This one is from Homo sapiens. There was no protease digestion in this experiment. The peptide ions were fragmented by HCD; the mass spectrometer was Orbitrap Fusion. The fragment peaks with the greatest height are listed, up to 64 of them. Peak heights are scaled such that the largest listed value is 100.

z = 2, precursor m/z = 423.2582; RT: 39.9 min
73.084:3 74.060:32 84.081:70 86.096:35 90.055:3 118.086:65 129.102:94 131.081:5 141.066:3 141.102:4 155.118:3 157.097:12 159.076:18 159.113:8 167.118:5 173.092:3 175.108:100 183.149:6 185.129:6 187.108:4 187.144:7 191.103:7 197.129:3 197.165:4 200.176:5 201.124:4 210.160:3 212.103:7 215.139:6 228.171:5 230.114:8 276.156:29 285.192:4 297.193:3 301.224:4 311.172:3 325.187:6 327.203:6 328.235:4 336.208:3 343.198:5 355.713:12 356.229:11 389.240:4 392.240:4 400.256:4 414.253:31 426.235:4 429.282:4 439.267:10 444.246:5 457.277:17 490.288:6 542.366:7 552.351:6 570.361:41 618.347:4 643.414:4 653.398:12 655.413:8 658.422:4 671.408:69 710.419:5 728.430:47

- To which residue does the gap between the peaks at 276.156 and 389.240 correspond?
  The step is 113.084; leucine or isoleucine (L/I) has residue mass 113.084 and matches it.

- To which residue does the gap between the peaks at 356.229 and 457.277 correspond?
  The observed gap, 101.048, agrees with the residue mass of threonine (T), 101.048.

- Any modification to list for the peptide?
  The answer is no.

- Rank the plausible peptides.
  * KVGATLTGV (firm)

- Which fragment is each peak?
  118.09 = y1 | 175.11 = y2 | 276.16 = y3 | 389.24 = y4 | 490.29 = y5 | 618.35 = y7 | 228.17 = b2 | 285.19 = b3 | 356.23 = b4 | 457.28 = b5 | 570.36 = b6 | 671.41 = b7 | 336.21 = b7++ | 728.43 = b8 | 157.10 = y2-H2O | 210.16 = b2-H2O | 439.27 = b5-H2O | 552.35 = b6-H2O | 653.40 = b7-H2O | 327.20 = b7-H2O++ | 710.42 = b8-H2O | 355.71 = b8-H2O++ | 200.18 = a2 | 328.24 = a4 | 429.28 = a5 | 542.37 = a6 | 643.41 = a7 | 414.25 = precursor-H2O++ | 131.08 = internal-TG-CO | 141.07 = internal-TG-H2O | 159.08 = internal-TG | 173.09 = internal-AT | 187.14 = internal-TL-CO | 197.13 = internal-TL-H2O | 212.10 = internal-GAT-H2O | 215.14 = internal-TL | 230.11 = internal-GAT | 343.20 = internal-GATL | 74.06 = immonium T | 84.08 = immonium K-NH3 | 86.10 = immonium L/I